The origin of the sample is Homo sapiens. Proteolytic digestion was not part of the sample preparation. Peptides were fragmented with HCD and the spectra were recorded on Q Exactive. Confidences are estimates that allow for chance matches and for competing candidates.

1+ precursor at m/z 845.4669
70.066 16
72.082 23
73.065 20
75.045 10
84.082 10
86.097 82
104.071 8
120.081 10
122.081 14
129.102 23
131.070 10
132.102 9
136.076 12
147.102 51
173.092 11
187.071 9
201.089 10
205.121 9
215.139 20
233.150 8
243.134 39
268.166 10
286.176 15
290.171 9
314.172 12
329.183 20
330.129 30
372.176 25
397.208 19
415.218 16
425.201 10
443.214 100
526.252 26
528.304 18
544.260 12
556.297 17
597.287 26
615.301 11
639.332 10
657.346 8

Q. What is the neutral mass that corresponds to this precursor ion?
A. From (m/z − 1.00728) × 1 we get 844.460 Da.

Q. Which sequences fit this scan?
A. IEEAITAV
Confidence in the match: 90%

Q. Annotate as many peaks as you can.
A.
72.082 → imm V
86.097 → imm L/I
173.092 → int(TA)
201.089 → int(EA)
215.139 → a2
243.134 → b2
268.166 → int(AIT-H2O)
286.176 → int(AIT)
290.171 → y3
314.172 → int(EAI)
330.129 → int(EEA)
372.176 → b3
415.218 → a4
425.201 → b4-H2O
443.214 → b4
528.304 → a5
556.297 → b5
639.332 → b6-H2O
657.346 → b6

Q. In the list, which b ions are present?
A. b2, b3, b4, b5 and b6.